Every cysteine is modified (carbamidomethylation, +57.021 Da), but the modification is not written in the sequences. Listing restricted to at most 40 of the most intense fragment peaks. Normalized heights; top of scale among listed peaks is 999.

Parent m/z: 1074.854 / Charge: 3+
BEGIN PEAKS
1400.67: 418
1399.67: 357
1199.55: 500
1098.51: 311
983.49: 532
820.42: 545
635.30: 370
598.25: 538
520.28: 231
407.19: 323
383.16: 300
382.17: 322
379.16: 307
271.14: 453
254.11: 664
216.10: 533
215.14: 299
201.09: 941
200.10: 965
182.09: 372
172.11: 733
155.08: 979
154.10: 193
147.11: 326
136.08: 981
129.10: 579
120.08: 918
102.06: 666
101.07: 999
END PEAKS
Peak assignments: 101.07 a1+; 102.06 imm(E); 120.08 imm(F); 129.10 y1-H2O+; 136.08 imm(Y); 147.11 y1+; 172.11 a2+; 182.09 b2-H2O+; 200.10 b2+; 201.09 int(AE); 215.14 int(TL); 216.10 int(SQ); 254.11 b3-NH3+; 271.14 b3+; 379.16 int(SQY); 382.17 b4-H2O+; 383.16 b4-NH3+; 407.19 y3+; 598.25 b6-H2O+; 635.30 y5+; 820.42 y7+; 983.49 y8+; 1098.51 y9+; 1199.55 y10+; 1399.67 y12+; 1400.67 y12+ isotope
Leading candidate: QAAETDVQTLFSQYLQSLTDYGKDLMEK
Certainty: probable, 90%
PTMs: none
Molecular formula: C141H220N34O50S
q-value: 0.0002
Source protein: Apolipoprotein A-II (Apoa2, P04638)
Order not shown by the fragments: Q1-A2, E4-Q16, S17-L18, G22-K23, D24-L25, M26-E27

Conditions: Source organism: Rattus norvegicus. Experimental condition: method: nanoLC-MS/MS, data-dependent acquisition, label-free. For digestion, trypsin was used.